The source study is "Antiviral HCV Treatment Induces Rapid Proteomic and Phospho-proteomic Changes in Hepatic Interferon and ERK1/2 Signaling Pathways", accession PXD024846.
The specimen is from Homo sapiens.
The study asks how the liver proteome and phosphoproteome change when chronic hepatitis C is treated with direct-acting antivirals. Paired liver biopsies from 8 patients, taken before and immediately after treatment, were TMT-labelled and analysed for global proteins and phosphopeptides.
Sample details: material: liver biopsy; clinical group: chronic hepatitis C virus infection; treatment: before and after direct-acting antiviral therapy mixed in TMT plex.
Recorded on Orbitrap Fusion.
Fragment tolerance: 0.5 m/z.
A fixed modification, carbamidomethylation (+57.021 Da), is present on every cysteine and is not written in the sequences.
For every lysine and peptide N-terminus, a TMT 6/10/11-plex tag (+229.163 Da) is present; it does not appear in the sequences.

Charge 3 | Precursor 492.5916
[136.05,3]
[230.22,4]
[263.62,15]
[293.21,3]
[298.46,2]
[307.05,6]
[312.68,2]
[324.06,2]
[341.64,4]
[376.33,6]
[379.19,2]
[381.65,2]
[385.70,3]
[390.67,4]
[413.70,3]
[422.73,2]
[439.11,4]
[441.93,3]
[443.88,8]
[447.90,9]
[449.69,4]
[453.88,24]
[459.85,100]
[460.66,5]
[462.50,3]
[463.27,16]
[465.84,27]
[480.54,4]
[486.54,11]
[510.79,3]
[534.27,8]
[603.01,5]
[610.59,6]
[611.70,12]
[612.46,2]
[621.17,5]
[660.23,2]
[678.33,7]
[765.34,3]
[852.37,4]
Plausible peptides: {"RAS[Phospho]SSGSASK": 0.95}
Elemental formula: C51[13C]8H105N16[15N]2O23P
Calculated monoisotopic mass: 1474.7547 Da
Bond coverage: 6 of 9
Neutral mass: 1474.753 Da
Stretches of unproven order: R1-S3, G6-S7
Fragment assignments:
m/z 376.33: y1
m/z 463.27: y2
m/z 534.27: y3
m/z 678.33: y5
m/z 765.34: y6
m/z 852.37: y7
m/z 312.68: b3²⁺
m/z 263.62: b3-H3PO4²⁺
m/z 307.05: b4-H3PO4²⁺
m/z 390.67: b5-H2O²⁺
m/z 379.19: b6-H3PO4²⁺
m/z 422.73: b7-H3PO4²⁺
m/z 459.85: p-H3PO4³⁺
m/z 486.54: p-H2O³⁺